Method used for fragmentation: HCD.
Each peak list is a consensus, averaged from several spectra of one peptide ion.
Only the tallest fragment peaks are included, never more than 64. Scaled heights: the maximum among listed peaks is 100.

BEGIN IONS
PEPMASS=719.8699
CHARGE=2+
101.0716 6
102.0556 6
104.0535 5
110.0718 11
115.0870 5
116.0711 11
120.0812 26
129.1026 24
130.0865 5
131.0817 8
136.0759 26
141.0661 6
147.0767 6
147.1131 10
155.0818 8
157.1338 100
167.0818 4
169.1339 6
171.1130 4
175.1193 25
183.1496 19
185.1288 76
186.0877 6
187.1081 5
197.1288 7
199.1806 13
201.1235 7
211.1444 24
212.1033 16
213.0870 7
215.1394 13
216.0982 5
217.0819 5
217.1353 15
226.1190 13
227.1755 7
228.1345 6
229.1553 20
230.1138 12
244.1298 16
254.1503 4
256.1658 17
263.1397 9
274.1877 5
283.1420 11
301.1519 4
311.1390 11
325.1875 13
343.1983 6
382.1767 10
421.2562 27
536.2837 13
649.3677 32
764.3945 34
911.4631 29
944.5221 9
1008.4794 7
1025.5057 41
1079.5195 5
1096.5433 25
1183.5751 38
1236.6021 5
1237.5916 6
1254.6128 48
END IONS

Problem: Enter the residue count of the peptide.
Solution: Residues: 13.

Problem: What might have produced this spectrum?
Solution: {"AIASANFDLDFVR": "99%"}

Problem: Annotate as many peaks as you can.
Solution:
175.1193,y1
274.1877,y2
421.2562,y3
536.2837,y4
649.3677,y5
764.3945,y6
911.4631,y7
1025.5057,y8
1096.5433,y9
1183.5751,y10
1254.6128,y11
185.1288,b2
256.1658,b3
343.1983,b4
1008.4794,y8-NH3
1079.5195,y9-NH3
1236.6021,y11-H2O
1237.5916,y11-NH3
325.1875,b4-H2O
157.1338,a2
186.0877,AN internal
212.1033,ASA-H2O internal
230.1138,ASA internal
120.0812,imm(F)